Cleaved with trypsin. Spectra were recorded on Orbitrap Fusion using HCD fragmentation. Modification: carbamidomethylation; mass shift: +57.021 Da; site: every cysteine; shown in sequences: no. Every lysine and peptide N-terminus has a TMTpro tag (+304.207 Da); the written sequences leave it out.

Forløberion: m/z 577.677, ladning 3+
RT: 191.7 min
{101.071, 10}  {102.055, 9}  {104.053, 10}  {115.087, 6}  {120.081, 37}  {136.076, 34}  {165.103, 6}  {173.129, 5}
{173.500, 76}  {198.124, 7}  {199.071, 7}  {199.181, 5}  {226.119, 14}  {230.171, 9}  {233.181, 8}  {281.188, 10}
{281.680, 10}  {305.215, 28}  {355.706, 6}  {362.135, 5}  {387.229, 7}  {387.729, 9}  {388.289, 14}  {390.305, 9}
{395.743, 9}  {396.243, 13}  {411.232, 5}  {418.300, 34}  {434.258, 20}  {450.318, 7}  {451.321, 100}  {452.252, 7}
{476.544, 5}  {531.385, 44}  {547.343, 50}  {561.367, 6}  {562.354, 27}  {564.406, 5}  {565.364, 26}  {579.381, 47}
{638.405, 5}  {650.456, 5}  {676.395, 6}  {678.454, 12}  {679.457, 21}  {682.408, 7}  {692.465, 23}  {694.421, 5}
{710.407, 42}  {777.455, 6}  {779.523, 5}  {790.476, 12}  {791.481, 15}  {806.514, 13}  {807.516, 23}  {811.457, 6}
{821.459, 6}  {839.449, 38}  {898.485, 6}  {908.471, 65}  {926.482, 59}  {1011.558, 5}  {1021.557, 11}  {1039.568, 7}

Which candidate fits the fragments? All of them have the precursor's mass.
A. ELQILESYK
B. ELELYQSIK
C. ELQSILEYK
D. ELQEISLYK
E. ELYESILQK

Select E (ELYESILQK). A count of matched b and y ions gives 3 for A, 5 for B, 3 for C, 3 for D and 9 for E.

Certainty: confident, 99%
Labelled peaks:
* 451.321 = y1
* 579.381 = y2
* 692.465 = y3
* 434.258 = b1
* 547.343 = b2
* 710.407 = b3
* 839.449 = b4
* 926.482 = b5
* 1039.568 = b6
* 561.367 = y2-H2O
* 562.354 = y2-NH3
* 281.680 = y2-NH3++
* 908.471 = b5-H2O
* 1021.557 = b6-H2O
* 682.408 = a3
* 811.457 = a4
* 898.485 = a5
* 101.071 = imm Q
* 102.055 = imm E
* 136.076 = imm Y
* 305.215 = cleaved tag